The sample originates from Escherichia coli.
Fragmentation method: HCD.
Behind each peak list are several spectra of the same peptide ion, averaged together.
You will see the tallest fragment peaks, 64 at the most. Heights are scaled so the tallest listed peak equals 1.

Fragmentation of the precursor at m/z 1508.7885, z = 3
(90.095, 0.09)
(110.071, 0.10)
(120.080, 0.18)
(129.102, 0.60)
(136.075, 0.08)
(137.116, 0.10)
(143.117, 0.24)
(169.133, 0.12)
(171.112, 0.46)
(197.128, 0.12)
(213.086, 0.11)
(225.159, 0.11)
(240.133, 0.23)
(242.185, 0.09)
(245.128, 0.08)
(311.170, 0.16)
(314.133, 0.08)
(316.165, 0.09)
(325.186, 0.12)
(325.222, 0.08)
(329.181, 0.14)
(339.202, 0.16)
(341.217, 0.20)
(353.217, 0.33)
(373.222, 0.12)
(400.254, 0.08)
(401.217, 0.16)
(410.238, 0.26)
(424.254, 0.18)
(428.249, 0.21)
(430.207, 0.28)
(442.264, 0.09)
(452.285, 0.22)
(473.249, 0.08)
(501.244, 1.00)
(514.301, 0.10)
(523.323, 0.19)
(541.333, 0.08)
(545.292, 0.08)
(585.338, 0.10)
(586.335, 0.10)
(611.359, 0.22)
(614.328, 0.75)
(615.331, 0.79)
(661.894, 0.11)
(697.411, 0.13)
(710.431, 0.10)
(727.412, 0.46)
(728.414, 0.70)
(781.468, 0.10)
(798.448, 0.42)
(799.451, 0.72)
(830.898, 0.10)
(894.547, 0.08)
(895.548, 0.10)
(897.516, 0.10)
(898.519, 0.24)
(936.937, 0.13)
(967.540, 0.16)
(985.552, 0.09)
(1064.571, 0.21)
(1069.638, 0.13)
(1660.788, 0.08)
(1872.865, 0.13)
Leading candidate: AVVASLKPVGFIASAIADGVTETEVLLPDGASEHDYSLRPSDVK, probability 60%
Fragment matches: 110.071 (imm H), 120.080 (imm F), 129.102 (y1-H2O+), 136.075 (imm Y), 143.117 (a2+), 171.112 (b2+), 242.185 (a3+), 325.222 (int(KPV)), 341.217 (b4+), 400.254 (a5+), 401.217 (int(PVGF)), 410.238 (b5-H2O+), 428.249 (b5+), 514.301 (int(PVGFI)), 523.323 (b6-H2O+), 541.333 (b6+), 545.292 (y5+), 585.338 (int(PVGFIA)), 661.894 (b14-H2O++), 697.411 (b15-H2O++), 830.898 (y15++), 936.937 (y17++), 1064.571 (y9+), 1069.638 (b11+), 1660.788 (y15+), 1872.865 (y17+)